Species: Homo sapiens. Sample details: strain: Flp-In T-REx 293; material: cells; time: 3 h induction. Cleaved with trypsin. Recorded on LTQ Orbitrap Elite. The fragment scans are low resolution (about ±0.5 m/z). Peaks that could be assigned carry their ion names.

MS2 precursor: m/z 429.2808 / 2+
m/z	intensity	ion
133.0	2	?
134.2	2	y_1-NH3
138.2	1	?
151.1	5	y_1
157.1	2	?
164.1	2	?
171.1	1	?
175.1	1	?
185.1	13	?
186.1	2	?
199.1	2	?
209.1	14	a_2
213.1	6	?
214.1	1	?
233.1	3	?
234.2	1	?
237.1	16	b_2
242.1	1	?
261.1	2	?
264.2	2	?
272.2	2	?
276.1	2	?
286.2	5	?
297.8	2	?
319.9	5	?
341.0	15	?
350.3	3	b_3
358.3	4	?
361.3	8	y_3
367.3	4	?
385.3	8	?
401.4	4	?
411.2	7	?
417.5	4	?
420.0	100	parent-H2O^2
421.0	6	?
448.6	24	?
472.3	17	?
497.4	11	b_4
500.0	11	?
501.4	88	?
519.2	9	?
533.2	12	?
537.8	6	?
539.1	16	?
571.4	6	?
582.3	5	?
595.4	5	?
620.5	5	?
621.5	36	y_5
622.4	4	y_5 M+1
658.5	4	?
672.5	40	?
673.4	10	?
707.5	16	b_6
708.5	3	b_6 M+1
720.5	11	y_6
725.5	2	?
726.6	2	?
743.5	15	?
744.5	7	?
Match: HVLFPLK(+4), 99%
Modifications: a SILAC label on K7; Molecular formula: C43H64[2H]4N10O8; Calculated monoisotopic mass: 856.5473 Da; Precursor error: -0.3 ppm; Backbone bonds with an ion: 5 of 6; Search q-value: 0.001; Organism: Homo sapiens; Residues the ladder does not order: P5-L6